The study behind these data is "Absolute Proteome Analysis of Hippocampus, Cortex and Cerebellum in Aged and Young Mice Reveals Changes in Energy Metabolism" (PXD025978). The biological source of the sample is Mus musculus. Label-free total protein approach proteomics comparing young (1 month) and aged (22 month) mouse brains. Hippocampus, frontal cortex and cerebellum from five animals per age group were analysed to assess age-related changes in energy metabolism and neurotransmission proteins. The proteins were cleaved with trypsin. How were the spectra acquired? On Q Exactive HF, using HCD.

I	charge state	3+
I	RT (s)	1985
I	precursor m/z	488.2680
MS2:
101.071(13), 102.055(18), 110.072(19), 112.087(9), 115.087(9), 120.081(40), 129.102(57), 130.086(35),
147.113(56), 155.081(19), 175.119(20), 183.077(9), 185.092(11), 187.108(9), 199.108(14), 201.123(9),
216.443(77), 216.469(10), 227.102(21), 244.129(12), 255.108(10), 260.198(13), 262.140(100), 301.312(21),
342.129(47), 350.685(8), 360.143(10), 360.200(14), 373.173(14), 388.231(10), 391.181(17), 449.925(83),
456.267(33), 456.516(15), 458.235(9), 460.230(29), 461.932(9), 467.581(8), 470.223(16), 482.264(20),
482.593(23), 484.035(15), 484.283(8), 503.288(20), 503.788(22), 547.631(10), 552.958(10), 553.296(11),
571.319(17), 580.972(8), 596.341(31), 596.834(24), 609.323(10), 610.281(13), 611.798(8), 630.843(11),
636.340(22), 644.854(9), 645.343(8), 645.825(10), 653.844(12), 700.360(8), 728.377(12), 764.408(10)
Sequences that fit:
1. DRSVLFSNRAAAR	99%
Modified residues: none
Chemical formula: C61H103N23O19
Monoisotopic mass: 1461.7801 Da
Intensity explained: 28%
Cleavages seen: 8 of 12
Organism: Mus musculus
Labelled peaks: 175.119 y1 +R, 388.231 y4 +AAA, 503.288 y9++, 596.341 y11++ +SV, 449.925 y12+++ +R, 458.235 b4, 571.319 b5 +L, 460.230 b8++ +FSN, 609.323 b11++ +RAA, 728.377 y7-NH3, 255.108 b2-NH3, 482.264 precursor-H2O+++, 482.593 precursor-NH3+++, 112.087 Imm-R-NH3, 120.081 Imm-F, 503.788 y9++ isotope